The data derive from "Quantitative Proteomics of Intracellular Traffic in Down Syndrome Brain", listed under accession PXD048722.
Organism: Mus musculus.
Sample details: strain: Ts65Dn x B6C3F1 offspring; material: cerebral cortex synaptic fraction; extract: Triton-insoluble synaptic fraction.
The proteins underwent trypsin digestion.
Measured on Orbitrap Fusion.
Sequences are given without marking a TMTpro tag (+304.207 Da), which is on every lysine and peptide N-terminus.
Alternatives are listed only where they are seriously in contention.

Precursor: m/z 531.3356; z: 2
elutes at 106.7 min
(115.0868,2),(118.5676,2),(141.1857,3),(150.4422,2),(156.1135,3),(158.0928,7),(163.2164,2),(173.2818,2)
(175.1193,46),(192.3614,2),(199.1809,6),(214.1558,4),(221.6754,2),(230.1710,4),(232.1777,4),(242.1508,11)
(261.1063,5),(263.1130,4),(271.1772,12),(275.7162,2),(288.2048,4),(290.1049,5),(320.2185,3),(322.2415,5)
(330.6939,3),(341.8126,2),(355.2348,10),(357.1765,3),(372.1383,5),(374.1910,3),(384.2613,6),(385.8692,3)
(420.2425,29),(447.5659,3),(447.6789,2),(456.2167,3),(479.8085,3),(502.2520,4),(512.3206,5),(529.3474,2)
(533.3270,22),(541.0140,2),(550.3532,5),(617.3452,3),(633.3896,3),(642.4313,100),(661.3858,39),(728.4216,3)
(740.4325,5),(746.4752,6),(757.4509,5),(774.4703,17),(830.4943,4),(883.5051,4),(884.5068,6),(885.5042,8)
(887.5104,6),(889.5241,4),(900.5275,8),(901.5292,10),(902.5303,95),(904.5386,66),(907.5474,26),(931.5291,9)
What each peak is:
y1	175.1193
y2	288.2048
y5	529.3474
y6	642.4313
b1	420.2425
b2	533.3270
b5	774.4703
y1-17	158.0928
y2-17	271.1772
y5-17	512.3206
a5	746.4752
internal AIG	242.1508
internal LAIG	355.2348
Candidate: DLAIGLR [less likely]; or DLAGILR [less likely]
The peaks leave doubt about the order of one residue pair.